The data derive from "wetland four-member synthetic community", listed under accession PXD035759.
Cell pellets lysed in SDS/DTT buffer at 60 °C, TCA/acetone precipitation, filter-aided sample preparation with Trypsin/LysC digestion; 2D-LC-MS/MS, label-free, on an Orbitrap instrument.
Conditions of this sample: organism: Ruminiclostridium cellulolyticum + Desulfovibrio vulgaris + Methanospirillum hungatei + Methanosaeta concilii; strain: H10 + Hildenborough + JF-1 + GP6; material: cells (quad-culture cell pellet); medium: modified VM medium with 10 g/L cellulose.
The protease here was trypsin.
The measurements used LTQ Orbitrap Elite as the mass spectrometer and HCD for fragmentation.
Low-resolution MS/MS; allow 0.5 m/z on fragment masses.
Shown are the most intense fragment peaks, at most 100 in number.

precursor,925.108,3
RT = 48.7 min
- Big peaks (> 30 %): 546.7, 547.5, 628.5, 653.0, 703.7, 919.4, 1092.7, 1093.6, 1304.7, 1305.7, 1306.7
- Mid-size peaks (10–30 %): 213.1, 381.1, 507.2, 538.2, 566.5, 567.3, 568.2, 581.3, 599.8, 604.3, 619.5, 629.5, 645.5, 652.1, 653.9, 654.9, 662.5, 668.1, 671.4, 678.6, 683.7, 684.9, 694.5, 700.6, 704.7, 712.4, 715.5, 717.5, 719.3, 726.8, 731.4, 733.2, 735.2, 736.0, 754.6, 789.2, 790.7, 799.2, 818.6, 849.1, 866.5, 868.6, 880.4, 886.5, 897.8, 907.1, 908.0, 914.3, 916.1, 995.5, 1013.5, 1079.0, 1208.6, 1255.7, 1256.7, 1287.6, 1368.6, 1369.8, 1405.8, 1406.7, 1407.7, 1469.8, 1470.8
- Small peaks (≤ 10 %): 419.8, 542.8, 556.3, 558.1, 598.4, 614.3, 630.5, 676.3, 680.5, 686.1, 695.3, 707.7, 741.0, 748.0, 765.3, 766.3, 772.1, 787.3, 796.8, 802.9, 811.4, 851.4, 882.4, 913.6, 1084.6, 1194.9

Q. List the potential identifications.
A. {"KQLDAYFM[+15.9949]ANGLTPDPDNSLANAYK": "very high, 99%"}

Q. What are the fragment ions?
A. y(12)+ (1304.7), y(12)++ (653.0), y(12)+ isotope (1305.7), y(10)+ (1092.7), y(13)++ (703.7), y(10)+ isotope (1093.6), precursor-H2O+++ (919.4), y(10)++ (546.7), b(11)++ (628.5), y(13)+ (1405.8), b(11)+ (1255.7), b(7)+ (866.5), y(9)+ (995.5), b(13)+ (1469.8), b(8)+ (1013.5), b(12)+ isotope (1369.8), b(10)++ (599.8), y(5)+ (566.5), b(12)++ (684.9), b(12)+ (1368.6), b(11)+ isotope (1256.7), y(11)++ (604.3), y(7)+ (766.3), b(5)+ (556.3), b(9)+ (1084.6)